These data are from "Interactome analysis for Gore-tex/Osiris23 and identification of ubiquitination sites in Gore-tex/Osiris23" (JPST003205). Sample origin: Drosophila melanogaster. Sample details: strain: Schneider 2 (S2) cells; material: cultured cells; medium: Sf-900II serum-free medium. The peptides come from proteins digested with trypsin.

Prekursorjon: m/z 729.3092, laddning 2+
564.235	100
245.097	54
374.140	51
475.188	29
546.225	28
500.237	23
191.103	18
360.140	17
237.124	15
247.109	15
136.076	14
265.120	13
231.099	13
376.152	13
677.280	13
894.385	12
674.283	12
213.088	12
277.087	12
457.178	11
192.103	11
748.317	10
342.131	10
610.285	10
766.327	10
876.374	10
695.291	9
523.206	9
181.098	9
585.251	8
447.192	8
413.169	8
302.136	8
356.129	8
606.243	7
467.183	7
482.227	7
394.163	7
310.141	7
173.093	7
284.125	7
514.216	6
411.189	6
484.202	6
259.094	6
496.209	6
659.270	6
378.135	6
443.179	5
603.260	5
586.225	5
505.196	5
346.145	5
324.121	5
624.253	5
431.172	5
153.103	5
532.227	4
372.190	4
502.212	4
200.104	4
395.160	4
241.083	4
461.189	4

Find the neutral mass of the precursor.
1456.604 Da, from (m/z − 1.00728) × 2.

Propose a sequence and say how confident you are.
YTEETAAQPM[+15.9949]ETA (prob. 99%)

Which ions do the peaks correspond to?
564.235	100 y5+
245.097	54 int. PM[+15.9949]
374.140	51 int. PM[+15.9949]E
475.188	29 int. PM[+15.9949]ET
546.225	28 y5-H2O+
500.237	23 y5-CH4SO+
191.103	18 y2+
360.140	17 int. TEE
237.124	15 a2+
247.109	15 b2-H2O+
136.076	14 imm. Y
265.120	13 b2+
231.099	13 int. TE
376.152	13 b3-H2O+
677.280	13 b6-H2O+
894.385	12 b8+
674.283	12 y6-H2O+
213.088	12 int. TE-H2O
277.087	12 int. M[+15.9949]E
457.178	11 n/a
192.103	11 n/a
748.317	10 b7-H2O+
342.131	10 int. TEE-H2O
610.285	10 n/a
766.327	10 b7+
876.374	10 b8-H2O+
695.291	9 b6+
523.206	9 b4+
181.098	9 n/a
585.251	8 n/a
447.192	8 n/a
413.169	8 n/a
302.136	8 y3-H2O+
356.129	8 int. PM[+15.9949]E-H2O
606.243	7 b5-H2O+
467.183	7 y4+
482.227	7 n/a
394.163	7 b3+
310.141	7 n/a
173.093	7 y2-H2O+
284.125	7 n/a
514.216	6 n/a
411.189	6 n/a
484.202	6 n/a
259.094	6 int. EE
496.209	6 n/a
659.270	6 n/a
378.135	6 int. M[+15.9949]ET
443.179	5 n/a
603.260	5 n/a
586.225	5 n/a
505.196	5 b4-H2O+
346.145	5 n/a
324.121	5 n/a
624.253	5 b5+
431.172	5 n/a
153.103	5 n/a
532.227	4 n/a
372.190	4 int. TAAQ
502.212	4 n/a
200.104	4 int. AQ
395.160	4 n/a
241.083	4 int. EE-H2O
461.189	4 int. TEET

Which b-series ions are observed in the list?
b2, b3, b4, b5, b6, b7 and b8.

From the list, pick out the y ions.
y2, y4 and y5.